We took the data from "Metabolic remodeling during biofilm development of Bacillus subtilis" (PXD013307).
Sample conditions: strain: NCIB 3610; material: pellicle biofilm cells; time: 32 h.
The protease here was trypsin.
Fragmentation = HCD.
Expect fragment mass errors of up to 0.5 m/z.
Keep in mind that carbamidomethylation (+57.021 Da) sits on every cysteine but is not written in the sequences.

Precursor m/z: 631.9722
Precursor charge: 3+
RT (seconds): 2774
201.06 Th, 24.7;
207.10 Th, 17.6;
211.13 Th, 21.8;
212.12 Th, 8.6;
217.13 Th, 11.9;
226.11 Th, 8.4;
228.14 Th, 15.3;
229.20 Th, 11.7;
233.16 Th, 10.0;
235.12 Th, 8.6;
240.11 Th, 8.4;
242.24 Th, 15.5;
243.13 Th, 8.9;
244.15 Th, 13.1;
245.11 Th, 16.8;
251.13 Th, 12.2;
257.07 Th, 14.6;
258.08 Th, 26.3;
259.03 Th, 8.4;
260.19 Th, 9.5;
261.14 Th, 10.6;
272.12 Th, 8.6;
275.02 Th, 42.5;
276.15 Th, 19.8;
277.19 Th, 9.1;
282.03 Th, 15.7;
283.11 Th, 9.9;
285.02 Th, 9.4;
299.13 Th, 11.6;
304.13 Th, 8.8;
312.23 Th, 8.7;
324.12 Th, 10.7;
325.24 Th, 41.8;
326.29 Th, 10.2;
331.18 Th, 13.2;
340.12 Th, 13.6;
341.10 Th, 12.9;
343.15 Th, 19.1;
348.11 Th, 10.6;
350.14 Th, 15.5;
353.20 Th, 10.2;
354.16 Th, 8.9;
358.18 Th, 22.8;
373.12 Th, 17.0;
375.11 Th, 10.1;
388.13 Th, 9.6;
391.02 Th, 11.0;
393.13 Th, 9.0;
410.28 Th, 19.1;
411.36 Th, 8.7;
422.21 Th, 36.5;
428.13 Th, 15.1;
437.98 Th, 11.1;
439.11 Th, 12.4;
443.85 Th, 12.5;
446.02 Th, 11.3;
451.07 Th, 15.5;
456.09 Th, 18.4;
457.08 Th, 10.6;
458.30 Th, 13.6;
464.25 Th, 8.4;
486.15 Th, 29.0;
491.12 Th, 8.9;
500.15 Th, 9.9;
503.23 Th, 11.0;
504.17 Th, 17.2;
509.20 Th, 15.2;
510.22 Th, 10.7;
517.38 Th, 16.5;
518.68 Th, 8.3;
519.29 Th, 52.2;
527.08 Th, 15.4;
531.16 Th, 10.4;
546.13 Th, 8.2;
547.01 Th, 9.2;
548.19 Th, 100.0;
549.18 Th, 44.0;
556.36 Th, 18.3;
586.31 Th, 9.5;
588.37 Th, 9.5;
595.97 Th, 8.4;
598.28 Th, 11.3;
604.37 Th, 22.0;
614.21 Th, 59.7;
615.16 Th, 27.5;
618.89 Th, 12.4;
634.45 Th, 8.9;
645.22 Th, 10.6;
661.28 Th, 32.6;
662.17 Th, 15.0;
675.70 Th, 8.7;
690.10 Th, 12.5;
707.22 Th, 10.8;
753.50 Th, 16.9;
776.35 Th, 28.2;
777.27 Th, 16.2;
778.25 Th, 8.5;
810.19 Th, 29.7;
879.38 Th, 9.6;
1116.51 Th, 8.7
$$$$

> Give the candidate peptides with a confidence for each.
EVNLAAYDNQDLPFER, almost certain, 99%

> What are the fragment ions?
201.06 a2; 275.02 y4²⁺; 304.13 y2; 343.15 b3; 439.11 b4-NH3 or b8²⁺; 451.07 y3; 456.09 b4; 509.20 b5-H2O; 531.16 y4-NH3; 548.19 y4; 549.18 y4 iso1; 598.28 b6; 661.28 y5; 662.17 y5 iso1; 776.35 y6; 777.27 y6 iso1

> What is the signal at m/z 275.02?
At m/z 275.02: y4²⁺, corresponding to the last 4 residues (PFER), charge 2+.

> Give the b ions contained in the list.
b3, b4 and b6.